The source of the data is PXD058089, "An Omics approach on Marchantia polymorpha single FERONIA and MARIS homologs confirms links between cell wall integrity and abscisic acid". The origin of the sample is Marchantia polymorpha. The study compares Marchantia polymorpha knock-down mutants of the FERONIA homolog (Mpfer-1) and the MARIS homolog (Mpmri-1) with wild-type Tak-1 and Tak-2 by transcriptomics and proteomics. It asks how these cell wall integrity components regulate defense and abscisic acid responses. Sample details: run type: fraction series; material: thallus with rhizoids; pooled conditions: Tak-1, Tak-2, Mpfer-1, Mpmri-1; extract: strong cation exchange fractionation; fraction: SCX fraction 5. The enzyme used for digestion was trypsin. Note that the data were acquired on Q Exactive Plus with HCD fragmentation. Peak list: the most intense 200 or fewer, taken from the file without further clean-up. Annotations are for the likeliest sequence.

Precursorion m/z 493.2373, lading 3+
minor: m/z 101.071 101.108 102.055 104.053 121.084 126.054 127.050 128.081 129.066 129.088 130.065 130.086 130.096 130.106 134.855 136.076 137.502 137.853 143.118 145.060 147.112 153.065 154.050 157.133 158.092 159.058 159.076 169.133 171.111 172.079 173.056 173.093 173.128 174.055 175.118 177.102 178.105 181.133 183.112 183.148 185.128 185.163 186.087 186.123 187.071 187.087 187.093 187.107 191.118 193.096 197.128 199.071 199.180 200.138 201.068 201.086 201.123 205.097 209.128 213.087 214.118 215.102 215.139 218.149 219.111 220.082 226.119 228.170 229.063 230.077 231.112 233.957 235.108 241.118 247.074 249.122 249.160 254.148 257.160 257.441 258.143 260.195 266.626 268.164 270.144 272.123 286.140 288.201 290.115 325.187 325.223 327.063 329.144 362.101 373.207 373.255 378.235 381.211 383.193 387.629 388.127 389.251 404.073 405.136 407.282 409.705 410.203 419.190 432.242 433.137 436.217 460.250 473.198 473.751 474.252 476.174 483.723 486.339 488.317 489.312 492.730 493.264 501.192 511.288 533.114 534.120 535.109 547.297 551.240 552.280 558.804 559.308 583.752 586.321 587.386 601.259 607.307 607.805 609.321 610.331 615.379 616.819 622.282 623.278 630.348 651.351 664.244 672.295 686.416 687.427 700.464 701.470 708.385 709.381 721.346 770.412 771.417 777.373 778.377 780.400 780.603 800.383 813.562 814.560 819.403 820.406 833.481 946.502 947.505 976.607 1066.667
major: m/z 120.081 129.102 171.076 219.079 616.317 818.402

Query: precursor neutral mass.
(m/z − 1.00728) × 3 = 1476.690 Da.

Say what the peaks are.
129.102 = y(1)-H2O+ | 219.079 = a(2)+ | 818.402 = y(7)+ | 616.317 = y(11)++ | 819.403 = y(7)+ isotope | 147.112 = y(1)+ | 473.751 = y(8)++ | 622.282 = y(5)+ | 616.819 = y(11)++ isotope | 247.074 = b(2)+ | 130.086 = y(1)-NH3+ | 409.705 = y(7)++ | 551.240 = y(4)+ | 436.217 = y(3)+ | 946.502 = y(8)+ | 104.053 = imm M | 721.346 = y(6)+ | 474.252 = y(8)++ isotope | 201.123 = y(2)-NH3+ | 362.101 = b(3)+ | 218.149 = y(2)+ | 558.804 = y(10)++ | 419.190 = y(3)-NH3+ | 286.140 = internal DAV | 101.108 = imm K | 220.082 = a(2)+ isotope | 947.505 = y(8)+ isotope | 672.295 = internal PVADW(diox)A | 405.136 = internal ADW(diox) | 229.063 = b(2)-H2O+ | 559.308 = y(10)++ isotope | 607.805 = y(11)-NH3++ | 601.259 = internal PVADW(diox) | 607.307 = y(11)-H2O++ | 820.406 = y(7)+ 2nd isotope | 325.223 = internal VKP | 383.193 = internal PVAD | 433.137 = b(4)+ | 410.203 = y(7)++ isotope | 268.164 = internal PVA | 476.174 = internal ADW(diox)A | 200.138 = y(2)-H2O+

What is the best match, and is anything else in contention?
DMDAVKPVADW(diox)AK 90%

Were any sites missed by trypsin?
Missed sites: 0.

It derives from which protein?
NAD-dependent epimerase/dehydratase domain-containing protein (AXG93_369s1400, A0A176VVE5), residues 230 to 242 (other genes whose proteins hold it: 1).

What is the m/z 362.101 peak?
m/z 362.101, ion b(3)+, the first 3 residues (DMD), charge 1+.

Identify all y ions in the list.
y1, y2, y3, y4, y5, y6, y7, y8, y10 and y11.